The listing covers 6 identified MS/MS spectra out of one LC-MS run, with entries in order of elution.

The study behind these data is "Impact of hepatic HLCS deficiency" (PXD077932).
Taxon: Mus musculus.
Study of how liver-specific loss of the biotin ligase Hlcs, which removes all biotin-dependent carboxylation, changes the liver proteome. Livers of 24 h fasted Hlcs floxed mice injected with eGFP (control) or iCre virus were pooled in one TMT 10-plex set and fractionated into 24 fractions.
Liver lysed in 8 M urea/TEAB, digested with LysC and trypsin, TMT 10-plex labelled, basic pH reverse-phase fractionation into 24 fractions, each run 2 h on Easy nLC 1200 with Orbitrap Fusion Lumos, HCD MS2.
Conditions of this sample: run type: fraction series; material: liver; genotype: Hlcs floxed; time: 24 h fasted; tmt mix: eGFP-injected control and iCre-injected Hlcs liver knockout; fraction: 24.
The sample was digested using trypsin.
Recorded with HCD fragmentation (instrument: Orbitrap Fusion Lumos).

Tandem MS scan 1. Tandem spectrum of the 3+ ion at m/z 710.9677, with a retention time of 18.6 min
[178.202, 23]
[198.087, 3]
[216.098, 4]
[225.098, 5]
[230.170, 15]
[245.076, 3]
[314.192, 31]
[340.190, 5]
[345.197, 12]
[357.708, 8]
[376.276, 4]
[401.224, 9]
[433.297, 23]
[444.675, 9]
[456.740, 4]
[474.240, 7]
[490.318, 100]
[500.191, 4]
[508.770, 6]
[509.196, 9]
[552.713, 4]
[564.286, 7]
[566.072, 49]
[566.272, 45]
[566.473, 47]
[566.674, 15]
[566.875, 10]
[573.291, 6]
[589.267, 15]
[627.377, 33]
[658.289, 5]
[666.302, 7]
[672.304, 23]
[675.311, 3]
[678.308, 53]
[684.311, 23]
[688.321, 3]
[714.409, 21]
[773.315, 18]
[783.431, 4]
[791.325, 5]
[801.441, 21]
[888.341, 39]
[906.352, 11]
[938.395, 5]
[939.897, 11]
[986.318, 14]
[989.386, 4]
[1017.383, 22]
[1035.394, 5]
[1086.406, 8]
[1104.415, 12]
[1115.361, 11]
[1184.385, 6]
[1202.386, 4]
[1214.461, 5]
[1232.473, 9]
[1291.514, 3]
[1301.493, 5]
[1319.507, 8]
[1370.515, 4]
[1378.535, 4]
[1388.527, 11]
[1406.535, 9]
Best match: (tmt)-DEDS(ph)DDESQSSHGGK(tmt)
Match probability: 99%
Also possible: none
Observed mass: 2129.881 Da
Assignments: 198.087 [int. SQ-H2O]; 216.098 [int. SQ]; 225.098 [int. SH]; 230.170 [intact tag]; 245.076 [int. ED]; 314.192 [y4++]; 345.197 [b1]; 357.708 [y5++]; 376.276 [y1]; 401.224 [y6++]; 433.297 [y2]; 456.740 [y7-NH3++]; 474.240 [b2]; 490.318 [y3]; 508.770 [y8++]; 564.286 [y9-H2O++]; 573.291 [y9++]; 589.267 [b3]; 627.377 [y4]; 658.289 [b4-H3PO4]; 678.308 [precursor-H3PO4+++]; 688.321 [y11++]; 714.409 [y5]; 773.315 [b5-H3PO4]; 783.431 [y6-H2O]; 801.441 [y6]; 888.341 [b6-H3PO4]; 986.318 [b6]; 1017.383 [b7-H3PO4]; 1104.415 [b8-H3PO4]; 1115.361 [b7]; 1184.385 [b8-H2O]; 1202.386 [b8]; 1232.473 [b9-H3PO4]; 1319.507 [b10-H3PO4]; 1406.535 [b11-H3PO4]

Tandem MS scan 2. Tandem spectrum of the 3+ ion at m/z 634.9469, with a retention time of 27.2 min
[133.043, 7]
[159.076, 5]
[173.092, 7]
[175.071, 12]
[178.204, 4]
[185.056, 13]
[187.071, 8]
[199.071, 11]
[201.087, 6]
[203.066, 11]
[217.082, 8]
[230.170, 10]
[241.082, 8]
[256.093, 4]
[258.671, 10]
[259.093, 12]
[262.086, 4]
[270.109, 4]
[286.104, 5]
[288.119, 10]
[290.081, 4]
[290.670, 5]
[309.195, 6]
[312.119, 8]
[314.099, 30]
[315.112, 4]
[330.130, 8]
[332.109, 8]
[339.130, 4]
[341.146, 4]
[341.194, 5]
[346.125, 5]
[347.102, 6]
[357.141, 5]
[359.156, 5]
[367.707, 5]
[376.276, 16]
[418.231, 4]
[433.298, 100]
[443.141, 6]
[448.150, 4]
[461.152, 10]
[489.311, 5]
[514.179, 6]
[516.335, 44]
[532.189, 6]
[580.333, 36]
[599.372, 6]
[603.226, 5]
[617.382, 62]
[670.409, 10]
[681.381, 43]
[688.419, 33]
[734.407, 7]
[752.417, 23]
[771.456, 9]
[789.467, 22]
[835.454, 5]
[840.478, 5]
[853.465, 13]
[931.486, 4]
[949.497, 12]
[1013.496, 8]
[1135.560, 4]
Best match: DSEEAATGEC(cam)TATM(ox)GK(tmt)
Match probability: 99%
Also possible: none
Observed mass: 1901.819 Da
Assignments: 133.043 [imm(C(cam))]; 159.076 [int. TG]; 173.092 [int. AT]; 175.071 [a2]; 185.056 [b2-H2O]; 187.071 [int. GE]; 199.071 [int. SE-H2O]; 201.087 [int. EA]; 203.066 [b2]; 217.082 [int. SE]; 230.170 [intact tag]; 241.082 [int. EE-H2O]; 258.671 [y3-CH4SO++]; 259.093 [int. EE]; 262.086 [int. C(cam)T]; 270.109 [int. TGE-H2O]; 288.119 [int. TGE]; 290.081 [int. EC(cam)]; 290.670 [y3++]; 309.195 [y4-CH4SO++]; 312.119 [int. EEA-H2O]; 314.099 [b3-H2O]; 330.130 [int. EEA]; 332.109 [b3]; 341.194 [y4++]; 346.125 [int. SEE]; 347.102 [int. GEC(cam)]; 359.156 [int. ATGE]; 367.707 [y5-H2O++]; 376.276 [y1]; 418.231 [y6-H2O++]; 433.298 [y2]; 443.141 [b4-H2O]; 448.150 [int. TGEC(cam)]; 461.152 [b4]; 514.179 [b5-H2O]; 516.335 [y3-CH4SO]; 532.189 [b5]; 580.333 [y3]; 603.226 [b6]; 617.382 [y4-CH4SO]; 681.381 [y4]; 688.419 [y5-CH4SO]; 734.407 [y5-H2O]; 752.417 [y5]; 789.467 [y6-CH4SO]; 835.454 [y6-H2O]; 853.465 [y6]; 949.497 [y7-CH4SO]; 1013.496 [y7]; 1135.560 [y9-CH4SO]

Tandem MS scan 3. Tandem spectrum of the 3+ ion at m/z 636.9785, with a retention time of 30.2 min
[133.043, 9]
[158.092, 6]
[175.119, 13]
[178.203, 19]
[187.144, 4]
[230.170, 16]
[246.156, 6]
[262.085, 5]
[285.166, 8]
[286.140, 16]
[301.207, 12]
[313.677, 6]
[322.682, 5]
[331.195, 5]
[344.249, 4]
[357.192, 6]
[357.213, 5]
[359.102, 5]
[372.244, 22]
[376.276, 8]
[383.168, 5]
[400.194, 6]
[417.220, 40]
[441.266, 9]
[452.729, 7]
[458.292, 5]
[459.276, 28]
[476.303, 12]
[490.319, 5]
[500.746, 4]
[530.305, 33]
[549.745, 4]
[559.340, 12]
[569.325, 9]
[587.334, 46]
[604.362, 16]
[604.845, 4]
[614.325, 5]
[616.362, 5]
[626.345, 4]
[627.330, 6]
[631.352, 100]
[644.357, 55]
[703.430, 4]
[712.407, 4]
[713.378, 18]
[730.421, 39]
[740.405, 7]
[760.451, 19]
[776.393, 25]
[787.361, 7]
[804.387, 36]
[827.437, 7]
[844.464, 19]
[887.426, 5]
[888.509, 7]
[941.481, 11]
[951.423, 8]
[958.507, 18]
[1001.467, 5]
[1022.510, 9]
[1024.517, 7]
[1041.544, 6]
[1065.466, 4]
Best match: (tmt)-AASQGC(cam)M(ox)NNVTLGNAR
Match probability: 99%
Also possible: none
Observed mass: 1907.914 Da
Assignments: 133.043 [imm(C(cam))]; 158.092 [y1-NH3]; 175.119 [y1]; 230.170 [intact tag]; 246.156 [y2]; 262.085 [int. M(ox)N]; 301.207 [b1]; 344.249 [a2]; 372.244 [b2]; 400.194 [y4-NH3]; 417.220 [y4]; 441.266 [b3-H2O]; 459.276 [b3]; 530.305 [y5]; 559.340 [a4]; 569.325 [b4-H2O]; 587.334 [b4]; 614.325 [y6-NH3]; 616.362 [a5]; 626.345 [b5-H2O]; 627.330 [b5-NH3]; 631.352 [y6]; 644.357 [b5]; 712.407 [y7-H2O]; 730.421 [y7]; 776.393 [a6]; 787.361 [b6-NH3]; 804.387 [b6]; 827.437 [y8-NH3]; 844.464 [y8]; 887.426 [b7-CH4SO]; 941.481 [y9-NH3]; 951.423 [b7]; 958.507 [y9]; 1001.467 [b8-CH4SO]; 1041.544 [y10-CH4SO]; 1065.466 [b8]

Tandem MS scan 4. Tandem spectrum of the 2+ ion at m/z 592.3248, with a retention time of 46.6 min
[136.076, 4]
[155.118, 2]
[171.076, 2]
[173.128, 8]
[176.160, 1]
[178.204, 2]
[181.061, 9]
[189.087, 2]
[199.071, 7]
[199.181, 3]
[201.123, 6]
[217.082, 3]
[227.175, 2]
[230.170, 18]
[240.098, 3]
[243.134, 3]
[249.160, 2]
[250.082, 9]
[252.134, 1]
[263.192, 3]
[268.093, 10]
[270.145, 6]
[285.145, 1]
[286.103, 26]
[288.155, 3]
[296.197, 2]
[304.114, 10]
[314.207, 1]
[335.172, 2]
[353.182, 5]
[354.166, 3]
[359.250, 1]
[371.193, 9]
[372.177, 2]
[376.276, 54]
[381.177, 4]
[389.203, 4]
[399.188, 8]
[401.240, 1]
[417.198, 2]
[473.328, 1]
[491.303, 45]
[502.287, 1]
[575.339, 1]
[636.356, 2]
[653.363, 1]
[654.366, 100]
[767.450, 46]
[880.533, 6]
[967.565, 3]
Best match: ESSLLYDK(tmt)
Match probability: 99%
Also possible: none
Observed mass: 1182.635 Da
Assignments: 136.076 [imm(Y)]; 173.128 [int. SL-CO]; 189.087 [a2]; 199.071 [b2-H2O]; 199.181 [int. LL-CO]; 201.123 [int. SL]; 217.082 [b2]; 227.175 [int. LL]; 230.170 [intact tag]; 270.145 [int. SSL-H2O]; 286.103 [b3-H2O]; 288.155 [int. SSL]; 296.197 [int. SLL-H2O]; 304.114 [b3]; 314.207 [int. SLL]; 359.250 [y1-NH3]; 376.276 [y1]; 389.203 [a4]; 399.188 [b4-H2O]; 401.240 [int. SSLL]; 417.198 [b4]; 491.303 [y2]; 636.356 [y3-H2O]; 654.366 [y3]; 767.450 [y4]; 880.533 [y5]; 967.565 [y6]

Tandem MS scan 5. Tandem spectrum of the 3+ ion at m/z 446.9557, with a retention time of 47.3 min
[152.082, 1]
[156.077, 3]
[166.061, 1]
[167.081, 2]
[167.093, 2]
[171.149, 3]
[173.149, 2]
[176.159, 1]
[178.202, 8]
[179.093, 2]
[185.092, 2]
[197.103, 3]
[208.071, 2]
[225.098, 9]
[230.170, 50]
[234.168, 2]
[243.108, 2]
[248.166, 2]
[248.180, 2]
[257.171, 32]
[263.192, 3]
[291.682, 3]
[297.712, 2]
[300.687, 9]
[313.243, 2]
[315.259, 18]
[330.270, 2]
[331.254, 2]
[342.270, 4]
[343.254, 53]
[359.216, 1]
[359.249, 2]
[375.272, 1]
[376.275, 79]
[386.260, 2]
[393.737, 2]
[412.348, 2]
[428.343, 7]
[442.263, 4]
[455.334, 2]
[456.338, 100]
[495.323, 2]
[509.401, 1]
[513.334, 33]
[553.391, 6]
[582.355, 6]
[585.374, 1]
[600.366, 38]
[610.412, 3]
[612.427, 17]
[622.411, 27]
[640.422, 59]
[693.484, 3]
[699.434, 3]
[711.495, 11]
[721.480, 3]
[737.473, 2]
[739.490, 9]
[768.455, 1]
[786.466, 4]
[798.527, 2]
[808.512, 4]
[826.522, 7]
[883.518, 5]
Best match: (tmt)-ILPSVSHK(tmt)
Match probability: 99%
Also possible: none
Observed mass: 1337.845 Da
Assignments: 167.081 [int. PS-H2O]; 185.092 [int. PS]; 197.103 [int. SH-CO]; 225.098 [int. SH]; 230.170 [intact tag]; 257.171 [y2++]; 291.682 [y3-H2O++]; 300.687 [y3++]; 315.259 [a1]; 343.254 [b1]; 359.249 [y1-NH3]; 376.275 [y1]; 393.737 [y5++]; 428.343 [a2]; 442.263 [y6++]; 456.338 [b2]; 495.323 [y2-H2O]; 513.334 [y2]; 553.391 [b3]; 582.355 [y3-H2O]; 600.366 [y3]; 612.427 [a4]; 622.411 [b4-H2O]; 640.422 [b4]; 699.434 [y4]; 711.495 [a5]; 721.480 [b5-H2O]; 739.490 [b5]; 768.455 [y5-H2O]; 786.466 [y5]; 798.527 [a6]; 808.512 [b6-H2O]; 826.522 [b6]; 883.518 [y6]

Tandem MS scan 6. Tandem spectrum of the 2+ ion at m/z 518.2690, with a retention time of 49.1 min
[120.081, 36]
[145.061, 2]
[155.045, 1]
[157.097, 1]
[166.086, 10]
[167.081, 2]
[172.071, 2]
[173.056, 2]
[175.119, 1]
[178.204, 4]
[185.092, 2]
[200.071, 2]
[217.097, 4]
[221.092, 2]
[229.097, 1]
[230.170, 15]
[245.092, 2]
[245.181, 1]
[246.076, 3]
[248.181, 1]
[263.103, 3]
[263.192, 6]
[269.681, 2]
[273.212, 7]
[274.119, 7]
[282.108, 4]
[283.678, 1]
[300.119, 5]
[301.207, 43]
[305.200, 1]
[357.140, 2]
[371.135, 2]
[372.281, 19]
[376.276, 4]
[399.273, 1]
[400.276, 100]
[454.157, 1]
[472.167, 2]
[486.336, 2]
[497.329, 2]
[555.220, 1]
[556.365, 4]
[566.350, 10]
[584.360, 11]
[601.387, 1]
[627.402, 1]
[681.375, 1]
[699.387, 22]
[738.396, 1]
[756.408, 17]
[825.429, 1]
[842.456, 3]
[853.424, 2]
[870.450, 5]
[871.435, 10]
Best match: (tmt)-AVPSDGNF
Match probability: 99%
Also possible: none
Observed mass: 1034.523 Da
Assignments: 120.081 [imm(F)]; 145.061 [int. DG-CO]; 157.097 [int. PS-CO]; 166.086 [y1]; 167.081 [int. PS-H2O]; 172.071 [int. GN]; 173.056 [int. DG]; 185.092 [int. PS]; 230.170 [intact tag]; 263.103 [y2-NH3]; 273.212 [a1]; 282.108 [int. PSD-H2O]; 300.119 [int. PSD]; 301.207 [b1]; 357.140 [int. PSDG]; 372.281 [a2]; 400.276 [b2]; 497.329 [b3]; 556.365 [a4]; 566.350 [b4-H2O]; 584.360 [b4]; 681.375 [b5-H2O]; 699.387 [b5]; 738.396 [b6-H2O]; 756.408 [b6]; 842.456 [a7]; 853.424 [b7-NH3]; 870.450 [b7]